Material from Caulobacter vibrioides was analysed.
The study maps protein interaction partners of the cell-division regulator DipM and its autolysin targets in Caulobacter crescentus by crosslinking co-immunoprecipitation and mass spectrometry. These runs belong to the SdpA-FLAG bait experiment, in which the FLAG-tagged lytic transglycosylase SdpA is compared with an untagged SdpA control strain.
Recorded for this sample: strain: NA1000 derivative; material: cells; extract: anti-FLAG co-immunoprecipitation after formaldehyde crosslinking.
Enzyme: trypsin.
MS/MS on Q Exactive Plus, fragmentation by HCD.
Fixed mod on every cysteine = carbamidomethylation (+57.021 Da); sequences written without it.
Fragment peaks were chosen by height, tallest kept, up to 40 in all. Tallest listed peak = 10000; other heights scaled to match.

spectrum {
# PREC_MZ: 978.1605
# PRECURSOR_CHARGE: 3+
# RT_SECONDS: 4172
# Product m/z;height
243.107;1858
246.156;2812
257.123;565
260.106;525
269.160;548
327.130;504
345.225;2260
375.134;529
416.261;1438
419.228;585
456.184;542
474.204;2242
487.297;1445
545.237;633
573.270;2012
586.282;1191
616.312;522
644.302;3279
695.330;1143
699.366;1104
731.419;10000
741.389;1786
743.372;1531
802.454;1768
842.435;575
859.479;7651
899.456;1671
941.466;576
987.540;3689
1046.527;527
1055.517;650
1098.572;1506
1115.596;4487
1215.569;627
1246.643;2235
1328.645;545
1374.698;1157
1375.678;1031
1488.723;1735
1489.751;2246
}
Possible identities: no peptide assigned
Neutral mass: 2931.460 Da